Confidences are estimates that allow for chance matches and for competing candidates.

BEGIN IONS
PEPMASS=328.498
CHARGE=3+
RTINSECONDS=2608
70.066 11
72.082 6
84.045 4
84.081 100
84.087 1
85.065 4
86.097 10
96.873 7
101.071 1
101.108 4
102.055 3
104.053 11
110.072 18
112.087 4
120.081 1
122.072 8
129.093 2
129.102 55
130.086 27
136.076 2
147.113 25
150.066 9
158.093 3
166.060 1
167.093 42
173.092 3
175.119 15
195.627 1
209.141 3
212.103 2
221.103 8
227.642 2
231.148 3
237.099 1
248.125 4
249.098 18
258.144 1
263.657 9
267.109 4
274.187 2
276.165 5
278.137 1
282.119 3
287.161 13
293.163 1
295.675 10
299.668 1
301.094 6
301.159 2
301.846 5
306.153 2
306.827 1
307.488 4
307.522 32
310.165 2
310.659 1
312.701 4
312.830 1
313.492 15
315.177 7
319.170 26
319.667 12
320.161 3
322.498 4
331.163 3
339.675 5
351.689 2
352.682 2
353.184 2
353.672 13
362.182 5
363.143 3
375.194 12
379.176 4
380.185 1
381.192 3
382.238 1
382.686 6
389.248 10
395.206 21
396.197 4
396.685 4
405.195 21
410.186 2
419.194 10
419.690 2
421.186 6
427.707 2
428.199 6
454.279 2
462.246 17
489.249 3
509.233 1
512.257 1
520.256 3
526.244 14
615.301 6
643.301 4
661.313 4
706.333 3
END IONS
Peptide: [Carbamidomethyl]-HSGRPGGMK (confidence 0.55); or H[Carbamidomethyl]SGRPGGMK (confidence 0.35)
Explained peaks under the best match:
- 84.081: K-NH3 immonium
- 129.102: y1-H2O
- 167.093: a1
- 130.086: y1-NH3
- 147.113: y1
- 395.206: y8^2+
- 110.072: H immonium
- 353.672: b7^2+
- 104.053: M immonium
- 70.066: P immonium
- 419.194: b8^2+
- 101.108: K immonium
- 322.498: prec-H2O^3+
- 248.125: b4^2+
- 112.087: R-NH3 immonium
- 489.249: y5
- 706.333: b7
- 282.119: b2
- 410.186: b8-H2O^2+
- 351.689: y7^2+
- 212.103: internal PGG

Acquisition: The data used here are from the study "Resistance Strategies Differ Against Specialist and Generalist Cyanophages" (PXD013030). Sample details: organism: Synechococcus; treatment: cyanophage infection. Protein digestion was performed with trypsin. Recorded with HCD fragmentation (instrument: Q Exactive).